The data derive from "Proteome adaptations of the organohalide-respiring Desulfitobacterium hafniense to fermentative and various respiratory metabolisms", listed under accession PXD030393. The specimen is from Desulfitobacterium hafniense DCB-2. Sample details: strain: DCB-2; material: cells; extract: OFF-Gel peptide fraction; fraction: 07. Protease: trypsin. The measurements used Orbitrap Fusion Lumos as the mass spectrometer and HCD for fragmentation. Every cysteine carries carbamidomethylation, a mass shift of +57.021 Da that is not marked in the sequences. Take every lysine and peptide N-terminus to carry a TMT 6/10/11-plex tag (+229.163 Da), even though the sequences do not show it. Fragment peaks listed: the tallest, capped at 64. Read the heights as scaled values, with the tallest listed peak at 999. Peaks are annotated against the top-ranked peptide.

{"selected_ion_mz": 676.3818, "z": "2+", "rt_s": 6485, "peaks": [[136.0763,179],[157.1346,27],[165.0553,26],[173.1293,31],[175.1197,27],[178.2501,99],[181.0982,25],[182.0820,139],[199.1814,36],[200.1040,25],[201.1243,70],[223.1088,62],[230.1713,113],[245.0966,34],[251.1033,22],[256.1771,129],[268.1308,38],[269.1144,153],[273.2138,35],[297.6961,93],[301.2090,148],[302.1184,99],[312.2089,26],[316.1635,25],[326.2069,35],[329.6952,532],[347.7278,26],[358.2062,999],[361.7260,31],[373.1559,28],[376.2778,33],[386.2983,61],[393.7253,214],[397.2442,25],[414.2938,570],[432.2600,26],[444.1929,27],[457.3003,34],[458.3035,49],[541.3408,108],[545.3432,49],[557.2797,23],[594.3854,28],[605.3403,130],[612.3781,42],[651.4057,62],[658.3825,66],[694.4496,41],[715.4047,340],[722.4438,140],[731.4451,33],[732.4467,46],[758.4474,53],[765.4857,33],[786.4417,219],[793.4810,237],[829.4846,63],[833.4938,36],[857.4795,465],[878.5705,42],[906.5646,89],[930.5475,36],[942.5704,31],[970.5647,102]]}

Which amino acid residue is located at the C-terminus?
The residue is tyrosine (Y).

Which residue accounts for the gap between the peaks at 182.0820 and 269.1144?
The difference is 87.0324, which corresponds to serine (S), residue mass 87.0320.

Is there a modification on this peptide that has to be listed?
Yes, the peptide bears oxidation on M4.

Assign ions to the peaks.
  414.2938 b2
  857.4795 b7
  715.4047 b5
  793.4810 b7-CH4SO
  786.4417 b6
  136.0763 Imm-Y
  269.1144 y2
  301.2090 b1
  722.4438 b6-CH4SO
  182.0820 y1
  230.1713 tag ion
  970.5647 b8
  302.1184 int PM(ox)G
  906.5646 b8-CH4SO
  658.3825 b4
  829.4846 a7
  651.4057 b5-CH4SO
  386.2983 a2
  758.4474 a6
  273.2138 a1
  942.5704 a8
  373.1559 int PM(ox)GA
  594.3854 b4-CH4SO
  444.1929 int PM(ox)GAA
  200.1040 int GAA
  557.2797 int PM(ox)GAAL
  251.1033 y2-H2O

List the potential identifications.
1. ALPM(ox)GAALLSY, probability 95%

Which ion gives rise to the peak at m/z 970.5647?
The peak at m/z 970.5647 is b8: the first 8 residues (ALPMGAAL), charge 1+.